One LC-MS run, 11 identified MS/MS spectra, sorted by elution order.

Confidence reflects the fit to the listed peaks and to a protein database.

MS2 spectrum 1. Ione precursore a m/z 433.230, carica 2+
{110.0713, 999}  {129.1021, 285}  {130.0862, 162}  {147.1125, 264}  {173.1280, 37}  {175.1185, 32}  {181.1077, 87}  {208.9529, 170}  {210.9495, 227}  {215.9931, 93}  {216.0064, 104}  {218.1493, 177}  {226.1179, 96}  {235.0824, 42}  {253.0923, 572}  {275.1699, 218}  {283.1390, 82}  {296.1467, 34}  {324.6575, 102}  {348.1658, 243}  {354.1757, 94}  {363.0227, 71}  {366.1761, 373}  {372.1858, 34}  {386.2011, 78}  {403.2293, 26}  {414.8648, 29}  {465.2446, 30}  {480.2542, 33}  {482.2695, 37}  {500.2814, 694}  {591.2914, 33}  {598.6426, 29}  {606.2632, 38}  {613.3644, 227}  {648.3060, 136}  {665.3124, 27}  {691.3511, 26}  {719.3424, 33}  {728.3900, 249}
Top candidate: HDIPQGAK
Chance of being right: 99%
Could also be: none
Calculated mass: 864.4454 Da
Annotated peaks: 110.0713 immonium H | 500.2814 y5 | 253.0923 b2 | 366.1761 b3 | 129.1021 y1-H2O | 147.1125 y1 | 728.3900 y7 | 348.1658 b3-H2O | 613.3644 y6 | 275.1699 y3 | 218.1493 y2 | 130.0862 y1-NH3 | 648.3060 b6 | 324.6575 b6^2 | 226.1179 internal-PQ | 354.1757 internal-PQGA | 283.1390 internal-PQG | 386.2011 y4-NH3 | 235.0824 b2-H2O | 296.1467 b5^2 | 719.3424 b7 | 591.2914 b5 | 691.3511 a7 | 403.2293 y4

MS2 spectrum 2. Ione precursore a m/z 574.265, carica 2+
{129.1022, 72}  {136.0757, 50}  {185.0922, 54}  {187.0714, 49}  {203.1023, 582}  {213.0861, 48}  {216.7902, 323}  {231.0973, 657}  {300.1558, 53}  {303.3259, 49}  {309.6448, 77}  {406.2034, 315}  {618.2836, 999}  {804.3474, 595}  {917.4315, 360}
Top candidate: TELGEPDSSGR
Chance of being right: 90%
Could also be: none
Calculated mass: 1146.5153 Da
Annotated peaks: 618.2836 y6 | 231.0973 b2 | 804.3474 y8 | 203.1023 a2 | 917.4315 y9 | 406.2034 y4 | 309.6448 y6^2 | 300.1558 internal-ELG | 187.0714 internal-GE | 213.0861 b2-H2O

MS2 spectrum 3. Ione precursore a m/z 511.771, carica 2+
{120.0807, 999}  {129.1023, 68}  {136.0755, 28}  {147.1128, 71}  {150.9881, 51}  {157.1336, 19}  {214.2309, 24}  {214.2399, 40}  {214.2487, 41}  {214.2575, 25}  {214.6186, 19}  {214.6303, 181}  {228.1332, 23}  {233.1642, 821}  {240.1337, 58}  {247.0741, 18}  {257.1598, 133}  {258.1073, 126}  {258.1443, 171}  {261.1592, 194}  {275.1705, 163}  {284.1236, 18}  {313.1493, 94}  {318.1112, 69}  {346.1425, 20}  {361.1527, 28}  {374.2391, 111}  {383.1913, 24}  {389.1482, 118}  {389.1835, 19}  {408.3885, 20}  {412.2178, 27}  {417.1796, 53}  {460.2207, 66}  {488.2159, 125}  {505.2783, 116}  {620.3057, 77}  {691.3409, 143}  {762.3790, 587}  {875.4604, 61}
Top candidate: FLAADMVQK
Chance of being right: 99%
Could also be: none
Calculated mass: 1021.5267 Da
Annotated peaks: 120.0807 immonium F | 233.1642 a2 | 762.3790 y7 | 261.1592 b2 | 258.1443 y2-NH3 | 275.1705 y2 | 691.3409 y6 | 257.1598 y2-H2O | 258.1073 internal-AAD | 389.1482 internal-AADM | 505.2783 y4 | 374.2391 y3 | 620.3057 y5 | 147.1128 y1 | 318.1112 internal-ADM | 129.1023 y1-H2O | 875.4604 y8 | 417.1796 internal-ADMV | 228.1332 internal-VQ | 346.1425 internal-DMV | 247.0741 internal-DM

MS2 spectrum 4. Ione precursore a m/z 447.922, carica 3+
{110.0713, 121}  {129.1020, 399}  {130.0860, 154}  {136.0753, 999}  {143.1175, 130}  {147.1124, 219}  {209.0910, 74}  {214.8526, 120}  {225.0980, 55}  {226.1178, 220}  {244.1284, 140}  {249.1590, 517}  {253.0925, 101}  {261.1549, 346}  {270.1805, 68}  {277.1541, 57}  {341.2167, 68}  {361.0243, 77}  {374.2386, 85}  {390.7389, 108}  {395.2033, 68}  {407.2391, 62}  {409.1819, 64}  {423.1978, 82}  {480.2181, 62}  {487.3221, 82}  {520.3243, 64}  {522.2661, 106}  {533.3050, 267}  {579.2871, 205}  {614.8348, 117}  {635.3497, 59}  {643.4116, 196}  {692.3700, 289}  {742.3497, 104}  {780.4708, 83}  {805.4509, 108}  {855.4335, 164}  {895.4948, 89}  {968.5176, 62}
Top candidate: LYGIDHGVLINK
Chance of being right: 99%
Could also be: none
Calculated mass: 1340.7452 Da
Annotated peaks: 136.0753 immonium Y | 249.1590 a2 | 129.1020 y1-H2O | 261.1549 y2 | 533.3050 y10^2 | 147.1124 y1 | 643.4116 y6 | 855.4335 b8 | 130.0860 y1-NH3 | 244.1284 y2-NH3 | 110.0713 immonium H | 614.8348 y11^2 | 390.7389 y7^2 | 253.0925 internal-DH | 895.4948 y8 | 374.2386 y3 | 780.4708 y7 | 423.1978 internal-GIDH | 487.3221 y4 | 270.1805 internal-GVL | 341.2167 internal-LIN | 409.1819 internal-DHGV | 407.2391 internal-HGVL | 968.5176 b9 | 277.1541 b2 | 225.0980 internal-DH-CO

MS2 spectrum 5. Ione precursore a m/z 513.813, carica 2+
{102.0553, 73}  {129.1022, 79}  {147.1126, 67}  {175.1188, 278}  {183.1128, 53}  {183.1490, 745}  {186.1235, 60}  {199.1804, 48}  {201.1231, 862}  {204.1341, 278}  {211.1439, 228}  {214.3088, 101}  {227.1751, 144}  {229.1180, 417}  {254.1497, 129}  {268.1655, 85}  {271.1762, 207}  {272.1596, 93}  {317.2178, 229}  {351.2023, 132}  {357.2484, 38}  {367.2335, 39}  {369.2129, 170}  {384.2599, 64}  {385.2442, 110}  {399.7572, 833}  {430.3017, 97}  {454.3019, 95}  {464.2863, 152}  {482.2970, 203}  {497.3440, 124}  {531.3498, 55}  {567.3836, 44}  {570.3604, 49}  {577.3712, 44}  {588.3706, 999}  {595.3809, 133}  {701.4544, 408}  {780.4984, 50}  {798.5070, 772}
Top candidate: VEPIGTIIGK
Chance of being right: 99%
Could also be: none
Calculated mass: 1025.6121 Da
Annotated peaks: 588.3706 y6 | 201.1231 a2 | 399.7572 y8^2 | 798.5070 y8 | 183.1490 internal-PI-CO | 229.1180 b2 | 701.4544 y7 | 204.1341 y2 | 317.2178 y3 | 211.1439 internal-PI | 482.2970 internal-PIGTI | 369.2129 internal-PIGT | 227.1751 internal-II | 595.3809 internal-PIGTII | 254.1497 internal-IGT-H2O | 385.2442 internal-IGTI | 430.3017 y4 | 272.1596 internal-IGT | 268.1655 internal-PIG | 129.1022 y1-H2O | 102.0553 immonium E | 147.1126 y1 | 186.1235 y2-H2O | 531.3498 y5 | 780.4984 y8-H2O | 570.3604 y6-H2O | 199.1804 internal-II-CO

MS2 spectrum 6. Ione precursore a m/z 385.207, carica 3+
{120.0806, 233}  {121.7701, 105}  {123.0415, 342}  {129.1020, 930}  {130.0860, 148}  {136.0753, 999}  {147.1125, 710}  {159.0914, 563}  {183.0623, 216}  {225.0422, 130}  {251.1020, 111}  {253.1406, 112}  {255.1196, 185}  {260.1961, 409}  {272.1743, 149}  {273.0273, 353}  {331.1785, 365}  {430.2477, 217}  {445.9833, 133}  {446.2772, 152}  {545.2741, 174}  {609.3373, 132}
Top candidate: KMAVDYWLK
Chance of being right: 99%
Could also be: none
Calculated mass: 1152.6002 Da
Annotated peaks: 136.0753 immonium Y | 129.1020 y1-H2O | 147.1125 y1 | 159.0914 immonium W | 260.1961 y2 | 331.1785 b3 | 430.2477 b4 | 545.2741 b5 | 446.2772 y3 | 130.0860 y1-NH3 | 609.3373 y4

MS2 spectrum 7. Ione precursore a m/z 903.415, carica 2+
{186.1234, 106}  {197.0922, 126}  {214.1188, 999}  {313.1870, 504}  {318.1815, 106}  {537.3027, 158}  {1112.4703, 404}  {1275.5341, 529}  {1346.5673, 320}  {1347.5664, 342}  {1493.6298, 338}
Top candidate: VNVFAYSDEEDTAAFK
Chance of being right: 90%
Could also be: none
Calculated mass: 1804.8156 Da
Annotated peaks: 214.1188 b2 | 1275.5341 y11 | 313.1870 b3 | 1112.4703 y10 | 1347.5664 y12 13C | 1493.6298 y13 | 1346.5673 y12 | 537.3027 y5 | 197.0922 b2-NH3 | 186.1234 a2 | 318.1815 internal-VFA

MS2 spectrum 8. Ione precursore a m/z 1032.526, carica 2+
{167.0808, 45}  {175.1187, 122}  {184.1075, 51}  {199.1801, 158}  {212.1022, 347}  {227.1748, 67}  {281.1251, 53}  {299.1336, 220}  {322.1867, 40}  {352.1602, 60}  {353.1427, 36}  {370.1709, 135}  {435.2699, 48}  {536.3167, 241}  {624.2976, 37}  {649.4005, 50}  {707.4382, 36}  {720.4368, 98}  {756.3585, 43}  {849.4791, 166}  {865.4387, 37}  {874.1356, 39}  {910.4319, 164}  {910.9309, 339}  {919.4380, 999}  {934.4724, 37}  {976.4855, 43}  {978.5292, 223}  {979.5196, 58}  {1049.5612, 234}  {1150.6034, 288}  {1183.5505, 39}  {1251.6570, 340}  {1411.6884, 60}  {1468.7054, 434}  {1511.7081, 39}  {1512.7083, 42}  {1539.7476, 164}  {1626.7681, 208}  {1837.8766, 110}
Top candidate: ILPNSAGC[Carbamidomethyl]TTAEEAITLFR
Chance of being right: 99%
Could also be: none
Calculated mass: 2063.0357 Da
Annotated peaks: 919.4380 y17^2 | 1468.7054 y13 | 212.1022 internal-PN | 1251.6570 y11 | 910.9309 y17-NH3^2 | 1150.6034 y10 | 536.3167 y4 | 1049.5612 y9 | 978.5292 y8 | 299.1336 internal-PNS | 1626.7681 y15 | 849.4791 y7 | 1539.7476 y14 | 910.4319 y17-H2O^2 | 199.1801 a2 | 370.1709 internal-PNSA | 175.1187 y1 | 1837.8766 y17 | 720.4368 y6 | 227.1748 b2 | 1411.6884 y12 | 281.1251 internal-PNS-H2O | 184.1075 internal-PN-CO | 649.4005 y5 | 435.2699 y3 | 1512.7083 b15-NH3 13C | 322.1867 y2 | 1511.7081 b15-NH3

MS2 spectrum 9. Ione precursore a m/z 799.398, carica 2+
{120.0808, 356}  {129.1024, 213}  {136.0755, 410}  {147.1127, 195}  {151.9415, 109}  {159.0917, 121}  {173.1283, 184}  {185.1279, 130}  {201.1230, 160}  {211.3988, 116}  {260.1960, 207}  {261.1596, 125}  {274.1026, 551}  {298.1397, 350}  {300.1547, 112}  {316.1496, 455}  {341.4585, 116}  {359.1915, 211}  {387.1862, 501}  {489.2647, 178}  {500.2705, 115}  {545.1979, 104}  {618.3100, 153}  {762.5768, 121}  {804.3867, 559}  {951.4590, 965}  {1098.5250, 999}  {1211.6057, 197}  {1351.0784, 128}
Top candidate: LSDALFFWENDLK
Chance of being right: 99%
Could also be: none
Calculated mass: 1596.7824 Da
Annotated peaks: 1098.5250 y8 | 951.4590 y7 | 804.3867 y6 | 274.1026 internal-SDA | 387.1862 b4 | 316.1496 b3 | 120.0808 immonium F | 298.1397 b3-H2O | 129.1024 y1-H2O | 359.1915 a4 | 260.1960 y2 | 1211.6057 y9 | 147.1127 y1 | 173.1283 a2 | 489.2647 y4 | 201.1230 b2 | 618.3100 y5 | 185.1279 internal-AL | 261.1596 internal-LF | 159.0917 immonium W | 500.2705 b5 | 300.1547 internal-DAL | 545.1979 internal-WEND

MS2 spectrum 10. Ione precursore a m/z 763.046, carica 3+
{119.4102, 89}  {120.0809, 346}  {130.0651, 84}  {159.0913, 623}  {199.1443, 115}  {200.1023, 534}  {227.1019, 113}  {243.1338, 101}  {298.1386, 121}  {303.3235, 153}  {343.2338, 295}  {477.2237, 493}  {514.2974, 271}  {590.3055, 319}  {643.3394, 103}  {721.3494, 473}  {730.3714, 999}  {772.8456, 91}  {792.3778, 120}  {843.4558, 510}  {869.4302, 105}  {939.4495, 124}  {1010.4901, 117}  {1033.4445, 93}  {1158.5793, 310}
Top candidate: AQLELANELM[Oxidation]EWISEGNPVK
Chance of being right: 90%
Could also be: none
Calculated mass: 2286.1202 Da
Annotated peaks: 730.3714 y7 | 159.0913 immonium W | 200.1023 b2 | 843.4558 y8 | 1158.5793 y10 | 343.2338 y3 | 514.2974 y5 | 869.4302 b8 | 643.3394 y6 | 243.1338 internal-LE
Probable co-eluting peptide: VVIYM[Oxidation]PM[Oxidation]IPEAAFAMLAC[Carbamidomethyl]AR/3 at m/z 762.71, with 199.1443 b2 | 477.2237 y4 | 590.3055 y5 | 721.3494 y6 | 939.4495 y8 | 1010.4901 y9

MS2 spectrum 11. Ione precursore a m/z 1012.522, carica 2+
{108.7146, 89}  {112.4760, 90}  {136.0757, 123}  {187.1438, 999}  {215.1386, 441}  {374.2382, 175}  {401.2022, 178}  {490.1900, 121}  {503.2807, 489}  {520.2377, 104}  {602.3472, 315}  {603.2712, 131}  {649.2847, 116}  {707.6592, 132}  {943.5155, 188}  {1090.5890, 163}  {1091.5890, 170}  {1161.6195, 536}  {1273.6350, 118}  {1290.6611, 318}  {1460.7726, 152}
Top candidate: TIADYGLEAFNNLVENLK
Chance of being right: 99%
Could also be: none
Calculated mass: 2023.0262 Da
Annotated peaks: 187.1438 a2 | 1161.6195 y10 | 503.2807 y4 | 215.1386 b2 | 1290.6611 y11 | 602.3472 y5 | 943.5155 y8 | 401.2022 b4 | 374.2382 y3 | 1091.5890 y9 13C | 1090.5890 y9 | 1460.7726 y13 | 603.2712 b6-H2O | 136.0757 immonium Y | 1273.6350 y11-NH3

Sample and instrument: The biological material was derived from Nautilia sp. PV-1. The study examines how hydrostatic pressure affects protein expression in a piezophilic, thermophilic, chemolithoautotrophic deep-sea vent bacterium. Cells were grown in a high-pressure continuous culture at high pressure (20 MPa) and low pressure, and in low-pressure batch culture, and compared by label-free spectral-counting proteomics with two biological and two technical replicates. Experimental condition: strain: PV-1; material: cells; genome: NZ_CP026530. The proteins were cleaved with trypsin. The experiment used Q Exactive HF as its mass spectrometer.